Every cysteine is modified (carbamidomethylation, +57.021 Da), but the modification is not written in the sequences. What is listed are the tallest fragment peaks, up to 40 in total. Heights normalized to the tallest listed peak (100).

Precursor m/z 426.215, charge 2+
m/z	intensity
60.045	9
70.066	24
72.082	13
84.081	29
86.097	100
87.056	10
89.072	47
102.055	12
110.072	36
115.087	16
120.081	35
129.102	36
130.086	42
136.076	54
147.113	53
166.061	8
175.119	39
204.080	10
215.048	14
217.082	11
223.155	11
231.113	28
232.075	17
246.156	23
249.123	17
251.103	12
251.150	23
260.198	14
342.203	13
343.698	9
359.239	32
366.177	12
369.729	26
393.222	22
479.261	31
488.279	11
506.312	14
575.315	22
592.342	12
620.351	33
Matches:
1) ACNIFAR, probability 99%
Mods: only the fixed ones; Elemental formula: C36H58N12O10S; Bonds covered: 5 of 6; Neutral mass: 850.415 Da
Labelled peaks: immonium L/I (86.097) | immonium N (87.056) | immonium F (120.081) | y1 (175.119) | a2 (204.080) | b2 (232.075) | y2 (246.156) | y3 (393.222) | y4 (506.312) | y5 (620.351)

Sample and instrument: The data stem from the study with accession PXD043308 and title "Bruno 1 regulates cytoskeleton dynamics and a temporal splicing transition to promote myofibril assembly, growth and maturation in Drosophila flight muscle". The biological material was derived from Drosophila melanogaster. Sample conditions: material: flight muscle. The digest was prepared with trypsin. Mass spectrometer Q Exactive HF, fragmentation HCD.